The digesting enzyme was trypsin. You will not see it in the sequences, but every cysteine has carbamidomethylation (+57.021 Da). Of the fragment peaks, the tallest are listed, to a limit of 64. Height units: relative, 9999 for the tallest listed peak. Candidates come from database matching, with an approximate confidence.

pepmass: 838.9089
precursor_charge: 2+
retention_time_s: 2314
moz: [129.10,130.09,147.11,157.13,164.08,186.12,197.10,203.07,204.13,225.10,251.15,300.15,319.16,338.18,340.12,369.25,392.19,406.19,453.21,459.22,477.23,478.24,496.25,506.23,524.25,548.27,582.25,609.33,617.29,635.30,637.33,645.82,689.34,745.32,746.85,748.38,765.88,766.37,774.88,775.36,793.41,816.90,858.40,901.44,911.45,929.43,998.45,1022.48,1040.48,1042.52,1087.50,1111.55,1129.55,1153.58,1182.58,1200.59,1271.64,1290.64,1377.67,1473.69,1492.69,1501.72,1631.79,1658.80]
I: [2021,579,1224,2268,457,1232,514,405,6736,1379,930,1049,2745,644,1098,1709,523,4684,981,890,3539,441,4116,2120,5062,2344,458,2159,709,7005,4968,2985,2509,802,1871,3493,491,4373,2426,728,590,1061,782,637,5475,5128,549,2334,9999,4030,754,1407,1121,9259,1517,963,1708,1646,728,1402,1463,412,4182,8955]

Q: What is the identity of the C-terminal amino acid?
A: K (lysine).

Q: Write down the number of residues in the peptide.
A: Peptide length = 16 residues.

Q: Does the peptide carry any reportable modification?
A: Modifications to report: none.

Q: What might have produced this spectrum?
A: AIDSHLEYISAASDGK (very strong, 99%)

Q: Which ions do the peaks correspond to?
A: y1 147.11 | y2 204.13 | y3 319.16 | y4 406.19 | y5 477.23 | y6 548.27 | y7 635.30 | y8 748.38 | y9 911.45 | y10 1040.48 | y11 1153.58 | y12 1290.64 | y12²⁺ 645.82 | y13 1377.67 | y13²⁺ 689.34 | y14 1492.69 | y14²⁺ 746.85 | b3 300.15 | b5 524.25 | b6 637.33 | b7 766.37 | b8 929.43 | b9 1042.52 | b10 1129.55 | b11 1200.59 | b12 1271.64 | b14 1473.69 | y1-H2O 129.10 | y1-NH3 130.09 | y2-H2O 186.12 | y5-H2O 459.22 | y7-H2O 617.29 | y10-H2O 1022.48 | b5-H2O 506.23 | b10-H2O 1111.55 | b11-H2O 1182.58 | a2 157.13 | a5 496.25 | a6 609.33 | a8 901.44 | internal-SH-CO 197.10 | internal-DS 203.07 | internal-SH 225.10 | internal-HL 251.15 | internal-SHL 338.18 | internal-DSH 340.12 | internal-IDSH 453.21